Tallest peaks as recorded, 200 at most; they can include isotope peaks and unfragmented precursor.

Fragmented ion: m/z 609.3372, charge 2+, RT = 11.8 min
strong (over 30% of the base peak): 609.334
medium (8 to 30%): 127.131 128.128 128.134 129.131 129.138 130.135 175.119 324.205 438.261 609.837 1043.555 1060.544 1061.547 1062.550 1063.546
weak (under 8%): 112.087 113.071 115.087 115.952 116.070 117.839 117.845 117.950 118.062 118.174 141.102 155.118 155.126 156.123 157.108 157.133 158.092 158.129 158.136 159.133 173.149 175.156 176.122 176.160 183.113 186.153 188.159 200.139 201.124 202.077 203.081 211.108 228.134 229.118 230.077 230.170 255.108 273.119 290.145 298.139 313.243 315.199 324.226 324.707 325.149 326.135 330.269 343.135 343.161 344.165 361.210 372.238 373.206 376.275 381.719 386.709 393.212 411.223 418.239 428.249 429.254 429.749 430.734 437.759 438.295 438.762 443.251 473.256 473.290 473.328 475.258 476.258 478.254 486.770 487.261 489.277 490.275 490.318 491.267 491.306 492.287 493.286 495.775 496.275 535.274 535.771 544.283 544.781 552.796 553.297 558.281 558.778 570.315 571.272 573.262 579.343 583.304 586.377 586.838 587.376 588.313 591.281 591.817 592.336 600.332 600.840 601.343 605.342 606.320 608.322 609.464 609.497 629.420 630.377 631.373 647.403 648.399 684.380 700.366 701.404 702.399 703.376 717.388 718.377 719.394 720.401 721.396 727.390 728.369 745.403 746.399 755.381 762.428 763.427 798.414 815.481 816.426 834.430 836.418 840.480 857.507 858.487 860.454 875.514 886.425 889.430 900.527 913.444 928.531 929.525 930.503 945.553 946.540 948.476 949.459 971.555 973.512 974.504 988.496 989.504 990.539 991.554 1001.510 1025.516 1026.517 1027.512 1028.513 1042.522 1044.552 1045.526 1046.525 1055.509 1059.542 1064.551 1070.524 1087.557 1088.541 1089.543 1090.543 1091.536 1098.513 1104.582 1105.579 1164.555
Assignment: LNDIDK(tmt)DR
Probability: 99%
PTMs: a TMT 6/10/11-plex tag on K6
Precursor mass error: -1.3 ppm
Bonds covered: 7 of 7
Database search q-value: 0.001
Neutral mass: 1216.660 Da
Order not shown by the fragments: none
Peak assignments:
precursor^2+: 609.334
reporter: 127.131
y1: 175.119
y5^2+: 438.261
reporter: 128.128
reporter: 128.134
precursor^2+ M+1: 609.837
reporter: 129.138
reporter: 129.131
reporter: 130.135
b7: 1043.555
tag ion: 230.170
b3: 343.161
y7^2+: 552.796
y4-NH3: 745.403
y6^2+: 495.775
b7 M+1: 1044.552
internal DK(tmt): 473.290
b2: 228.134
y6: 990.539
y5^2+ M+1: 438.762
y4^2+: 381.719
internal DIDK(tmt): 701.404
y6-NH3: 973.512
immonium R-NH3: 112.087
y7: 1104.582
precursor-H2O^2+: 600.332
y3-NH3: 630.377
y7-NH3^2+: 544.283
y7-NH3: 1087.557
y4: 762.428
internal ND: 230.077
y6-NH3^2+: 487.261
y1-NH3: 158.092
b2-NH3: 211.108
y2: 290.145
y3: 647.403
y5: 875.514
y5-NH3: 858.487
y4-NH3^2+: 373.206
b3-NH3: 326.135
y2-NH3: 273.119
a2: 200.139
y7^2+ M+1: 553.297
b6: 928.531
y5-NH3^2+: 429.749
internal DI-CO: 201.124
y6^2+ M+1: 496.275
y1-H2O: 157.108
y1 M+1: 176.122
internal DI: 229.118
y5-H2O: 857.507
b3-H2O: 325.149
y7-NH3^2+ M+1: 544.781
y6-H2O^2+: 486.770
y7 M+1: 1105.579
y4 M+1: 763.427
internal IDK(tmt): 586.377
b5: 571.272
b3 M+1: 344.165

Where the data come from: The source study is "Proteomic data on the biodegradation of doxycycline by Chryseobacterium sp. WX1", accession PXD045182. Taxon: Chryseobacterium sp. P567. Sample details: strain: WX1; material: cells; time: 24 h; medium: doxycycline degradation medium. Digestion enzyme: trypsin. Setup: Orbitrap Exploris 480, HCD.